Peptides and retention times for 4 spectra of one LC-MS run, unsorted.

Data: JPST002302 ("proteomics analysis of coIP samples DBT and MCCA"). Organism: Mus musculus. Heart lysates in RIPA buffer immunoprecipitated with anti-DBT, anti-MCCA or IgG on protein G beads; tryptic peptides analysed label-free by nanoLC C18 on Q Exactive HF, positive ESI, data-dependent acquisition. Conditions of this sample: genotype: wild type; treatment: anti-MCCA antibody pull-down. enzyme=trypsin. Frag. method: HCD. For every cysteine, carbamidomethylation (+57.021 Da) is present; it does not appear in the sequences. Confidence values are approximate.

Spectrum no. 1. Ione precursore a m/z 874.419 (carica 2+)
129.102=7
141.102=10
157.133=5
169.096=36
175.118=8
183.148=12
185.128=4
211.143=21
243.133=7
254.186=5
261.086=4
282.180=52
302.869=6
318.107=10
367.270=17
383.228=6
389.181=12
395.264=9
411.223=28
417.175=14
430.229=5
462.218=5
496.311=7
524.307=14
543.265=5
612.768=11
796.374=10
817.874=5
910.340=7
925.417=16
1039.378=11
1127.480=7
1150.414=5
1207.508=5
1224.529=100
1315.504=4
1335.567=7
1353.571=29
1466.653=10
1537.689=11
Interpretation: LPAIEPSDQ[+0.9840]GQYLCR (fairly confident)
Fragment ions:
129.102=7 ?
141.102=10 internal PA-CO
157.133=5 internal AI-CO
169.096=36 internal PA
175.118=8 y(1)
183.148=12 a(2)
185.128=4 internal AI
211.143=21 b(2)
243.133=7 internal IE
254.186=5 a(3)
261.086=4 ?
282.180=52 b(3)
302.869=6 ?
318.107=10 ?
367.270=17 a(4)
383.228=6 ?
389.181=12 ?
395.264=9 b(4)
411.223=28 internal PAIE
417.175=14 ?
430.229=5 ?
462.218=5 ?
496.311=7 a(5)
524.307=14 b(5)
543.265=5 ?
612.768=11 y(10) 2+
796.374=10 y(6)
817.874=5 y(14) 2+
910.340=7 ?
925.417=16 y(7)
1039.378=11 ?
1127.480=7 y(9)
1150.414=5 ?
1207.508=5 y(10)-NH3
1224.529=100 y(10)
1315.504=4 ?
1335.567=7 y(11)-H2O
1353.571=29 y(11)
1466.653=10 y(12)
1537.689=11 y(13)
Retention time: 22.8 min

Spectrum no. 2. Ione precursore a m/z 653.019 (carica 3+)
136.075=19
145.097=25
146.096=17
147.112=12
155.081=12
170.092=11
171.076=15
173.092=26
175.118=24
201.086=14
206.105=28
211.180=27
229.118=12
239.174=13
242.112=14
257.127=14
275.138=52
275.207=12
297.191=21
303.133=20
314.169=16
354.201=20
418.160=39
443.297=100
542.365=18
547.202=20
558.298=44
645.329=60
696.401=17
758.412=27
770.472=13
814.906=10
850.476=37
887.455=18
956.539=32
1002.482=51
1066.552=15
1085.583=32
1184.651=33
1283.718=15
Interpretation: ATSTAELVVQ[+0.9840]GEEVVPAKK (confident)
Fragment ions:
136.075=19 ?
145.097=25 a(2)
146.096=17 ?
147.112=12 y(1)
155.081=12 b(2)-H2O
170.092=11 ?
171.076=15 ?
173.092=26 b(2)
175.118=24 ?
201.086=14 ?
206.105=28 ?
211.180=27 ?
229.118=12 ?
239.174=13 ?
242.112=14 b(3)-H2O
257.127=14 ?
275.138=52 ?
275.207=12 y(2)
297.191=21 internal PAK
303.133=20 ?
314.169=16 internal AEL
354.201=20 ?
418.160=39 ?
443.297=100 y(4)
542.365=18 y(5)
547.202=20 ?
558.298=44 ?
645.329=60 ?
696.401=17 ?
758.412=27 ?
770.472=13 y(7)
814.906=10 ?
850.476=37 ?
887.455=18 ?
956.539=32 y(9)
1002.482=51 ?
1066.552=15 ?
1085.583=32 y(10)
1184.651=33 y(11)
1283.718=15 y(12)
Retention time: 22.2 min

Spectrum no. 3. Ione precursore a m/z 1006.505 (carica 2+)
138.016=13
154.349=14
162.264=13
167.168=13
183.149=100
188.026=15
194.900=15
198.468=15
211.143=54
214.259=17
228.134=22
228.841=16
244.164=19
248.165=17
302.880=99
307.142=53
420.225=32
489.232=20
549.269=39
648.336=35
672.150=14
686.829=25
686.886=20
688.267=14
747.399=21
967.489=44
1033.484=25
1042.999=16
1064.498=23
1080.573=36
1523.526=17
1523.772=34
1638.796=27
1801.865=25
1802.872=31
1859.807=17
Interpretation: PIYDGGSEILGYVVEICK (confident)
Fragment ions:
138.016=13 ?
154.349=14 ?
162.264=13 ?
167.168=13 ?
183.149=100 a(2)
188.026=15 ?
194.900=15 ?
198.468=15 ?
211.143=54 b(2)
214.259=17 ?
228.134=22 ?
228.841=16 ?
244.164=19 ?
248.165=17 ?
302.880=99 ?
307.142=53 y(2)
420.225=32 y(3)
489.232=20 b(4)
549.269=39 y(4)
648.336=35 y(5)
672.150=14 ?
686.829=25 ?
686.886=20 ?
688.267=14 ?
747.399=21 y(6)
967.489=44 y(8)
1033.484=25 ?
1042.999=16 ?
1064.498=23 ?
1080.573=36 y(9)
1523.526=17 ?
1523.772=34 y(14)
1638.796=27 y(15)
1801.865=25 y(16)
1802.872=31 y(16) 13C
1859.807=17 ?
Retention time: 36.3 min

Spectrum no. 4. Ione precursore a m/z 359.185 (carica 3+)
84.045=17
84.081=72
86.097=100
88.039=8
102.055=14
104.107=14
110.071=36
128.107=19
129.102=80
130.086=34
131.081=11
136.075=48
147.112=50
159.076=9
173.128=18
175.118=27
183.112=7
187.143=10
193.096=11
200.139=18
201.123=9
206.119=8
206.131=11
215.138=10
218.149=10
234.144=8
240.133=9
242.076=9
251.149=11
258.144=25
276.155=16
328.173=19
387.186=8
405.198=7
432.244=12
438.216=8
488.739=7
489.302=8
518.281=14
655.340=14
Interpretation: VTGYHLEQ[+0.9840]K (confident)
Fragment ions:
84.045=17 imm(E-H2O)
84.081=72 imm(K-NH3)
86.097=100 imm(L/I)
88.039=8 ?
102.055=14 imm(E)
104.107=14 ?
110.071=36 imm(H)
128.107=19 ?
129.102=80 y(1)-H2O
130.086=34 y(1)-NH3
131.081=11 internal TG-CO
136.075=48 imm(Y)
147.112=50 y(1)
159.076=9 internal TG
173.128=18 a(2)
175.118=27 ?
183.112=7 b(2)-H2O
187.143=10 ?
193.096=11 ?
200.139=18 ?
201.123=9 b(2)
206.119=8 ?
206.131=11 ?
215.138=10 ?
218.149=10 ?
234.144=8 ?
240.133=9 b(3)-H2O
242.076=9 ?
251.149=11 internal HL
258.144=25 b(3)
276.155=16 y(2)
328.173=19 y(5) 2+
387.186=8 y(3)-H2O
405.198=7 y(3)
432.244=12 ?
438.216=8 y(7) 2+
488.739=7 y(8) 2+
489.302=8 ?
518.281=14 y(4)
655.340=14 y(5)
Retention time: 9.2 min